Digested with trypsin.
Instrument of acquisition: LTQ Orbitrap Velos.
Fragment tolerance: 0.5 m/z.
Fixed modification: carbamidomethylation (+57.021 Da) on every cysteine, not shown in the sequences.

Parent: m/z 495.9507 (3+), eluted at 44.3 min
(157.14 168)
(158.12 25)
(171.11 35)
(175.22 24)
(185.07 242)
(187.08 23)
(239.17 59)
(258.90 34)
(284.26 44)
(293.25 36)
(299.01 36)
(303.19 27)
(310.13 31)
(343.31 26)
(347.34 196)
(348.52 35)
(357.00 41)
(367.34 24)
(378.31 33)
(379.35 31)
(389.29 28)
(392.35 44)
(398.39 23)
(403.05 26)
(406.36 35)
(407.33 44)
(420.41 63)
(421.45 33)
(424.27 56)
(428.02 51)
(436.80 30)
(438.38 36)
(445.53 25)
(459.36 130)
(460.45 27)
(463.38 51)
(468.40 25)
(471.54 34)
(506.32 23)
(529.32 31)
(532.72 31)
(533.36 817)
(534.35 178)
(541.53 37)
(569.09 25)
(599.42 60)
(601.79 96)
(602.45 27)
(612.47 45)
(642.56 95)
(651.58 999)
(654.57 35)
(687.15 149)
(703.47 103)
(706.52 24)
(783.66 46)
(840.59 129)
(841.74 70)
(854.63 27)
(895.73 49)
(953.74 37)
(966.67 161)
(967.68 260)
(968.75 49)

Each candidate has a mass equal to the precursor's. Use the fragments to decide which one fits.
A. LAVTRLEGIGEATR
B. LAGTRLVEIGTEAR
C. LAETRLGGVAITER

Option A, LAVTRLEGIGEATR.

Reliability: very high
Fragment matches:
mz,ion
157.14,y(1)-H2O or a(2)
175.22,y(1)
185.07,b(2)
284.26,b(3)
347.34,y(3)
367.34,b(4)-H2O
392.35,b(7)++
459.36,y(4)-NH3
460.45,y(4)-NH3 isotope
533.36,y(5)
534.35,y(5) isotope
541.53,b(5)
601.79,y(11)++
642.56,y(12)-H2O++
651.58,y(12)++
654.57,b(6)
687.15,y(13)++
703.47,y(7)
783.66,b(7)
840.59,b(8)
841.74,b(8) isotope
953.74,b(9)